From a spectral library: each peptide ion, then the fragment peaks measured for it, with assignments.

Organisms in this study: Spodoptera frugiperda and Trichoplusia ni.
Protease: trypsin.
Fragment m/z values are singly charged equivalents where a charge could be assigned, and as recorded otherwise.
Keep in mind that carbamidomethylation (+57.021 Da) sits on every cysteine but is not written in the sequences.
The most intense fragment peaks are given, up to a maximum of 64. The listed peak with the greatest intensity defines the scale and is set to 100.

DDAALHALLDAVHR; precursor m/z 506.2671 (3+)
<peaks>
'110.072': 100.0 [imm(H)]
'120.081': 6.3
'141.066': 4.2
'143.045': 6.6
'143.118': 5.7
'156.593': 8.9 [y2 2+]
'157.133': 7.3 [internal-AL-CO]
'159.076': 15.8 [internal-DA-CO]
'166.061': 7.7
'167.045': 5.5
'175.119': 53.8 [y1]
'181.108': 11.6 [internal-HA-CO]
'185.056': 94.1
'185.128': 3.8 [internal-AL]
'187.072': 8.4 [internal-DA]
'203.066': 56.4 [a2]
'206.127': 7.2 [y3 2+]
'209.103': 36.7 [internal-HA]
'223.155': 7.9 [internal-LH-CO]
'229.118': 4.4 [internal-LD]
'231.061': 75.8 [b2]
'234.123': 6.3
'241.645': 8.3 [y4 2+]
'251.148': 31.0 [internal-LH]
'274.103': 6.3 [a3]
'295.151': 12.1 [y2-NH3]
'299.157': 8.1 [y5 2+]
'302.098': 29.3 [b3]
'304.177': 15.8
'312.177': 42.6 [y2]
'322.187': 38.4 [internal-ALH]
'350.180': 4.5
'365.229': 12.1
'373.135': 9.9 [b4]
'393.223': 25.4 [internal-AALH]
'411.246': 29.0 [y3]
'435.272': 5.1 [internal-LHAL]
'436.269': 6.5
'464.260': 20.5
'482.283': 74.1 [y4]
'550.295': 7.9
'577.345': 7.8
'579.291': 4.8
'580.285': 6.2 [y5-NH3]
'597.310': 73.7 [y5]
'605.266': 5.4 [b6-H2O]
'623.278': 15.7 [b6]
'676.303': 7.5 [b7-H2O]
'692.375': 6.8
'694.314': 28.0 [b7]
'710.394': 48.5 [y6]
'734.414': 4.2
'779.404': 9.9 [a8]
'789.387': 3.9 [b8-H2O]
'805.458': 8.4
'807.397': 14.3 [b8]
'823.477': 56.7 [y7]
'877.494': 4.3 [y8-NH3]
'894.515': 81.2 [y8]
'1013.563': 8.2 [y9-H2O]
'1031.574': 73.6 [y9]
'1035.508': 4.7 [b10]
'1144.658': 7.5 [y10]
'1286.732': 12.3 [y12]
</peaks>
Reliability: 99%

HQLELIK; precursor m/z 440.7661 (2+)
<peaks>
'110.072': 100.0 [imm(H)]
'115.087': 4.4
'116.071': 3.7
'120.081': 25.3
'129.102': 35.6 [y1-H2O]
'130.086': 41.5 [y1-NH3]
'133.043': 3.4
'136.076': 6.8
'141.102': 4.4
'143.118': 22.1
'147.113': 44.4 [y1]
'155.093': 15.8
'158.092': 7.2
'169.134': 9.1
'171.113': 8.1
'173.092': 3.3
'175.119': 36.2
'183.055': 3.4
'183.149': 3.9
'187.144': 11.0
'195.089': 3.7
'196.144': 7.2
'197.129': 8.2
'199.180': 5.2
'215.139': 4.3 [internal-LE-CO]
'220.622': 4.6
'233.132': 7.8
'242.150': 6.5 [internal-QL]
'243.133': 8.2 [internal-LE]
'246.127': 5.6
'246.156': 8.6
'246.614': 3.5
'248.114': 4.5 [b2-H2O]
'249.098': 12.0 [b2-NH3]
'260.197': 9.3 [y2]
'266.125': 34.9 [b2]
'288.203': 20.8
'294.149': 4.7
'303.178': 4.6
'324.130': 3.6
'354.164': 5.5
'356.217': 6.2 [internal-LEL]
'361.198': 6.7 [b3-H2O]
'371.193': 10.9 [internal-QLE]
'373.281': 4.0 [y3]
'379.209': 11.4 [b3]
'393.225': 12.1
'466.267': 3.8
'473.212': 4.6
'484.275': 4.3 [internal-QLEL]
'492.220': 22.0
'508.251': 37.1 [b4]
'522.269': 3.5
'573.338': 3.4
'575.317': 5.8
'586.300': 3.4
'587.307': 5.6
'593.342': 9.0 [a5]
'606.299': 3.7
'615.406': 4.6 [y5]
'618.321': 8.0
'621.336': 25.0 [b5]
'658.341': 4.5
'743.477': 3.9
</peaks>
Reliability: 99%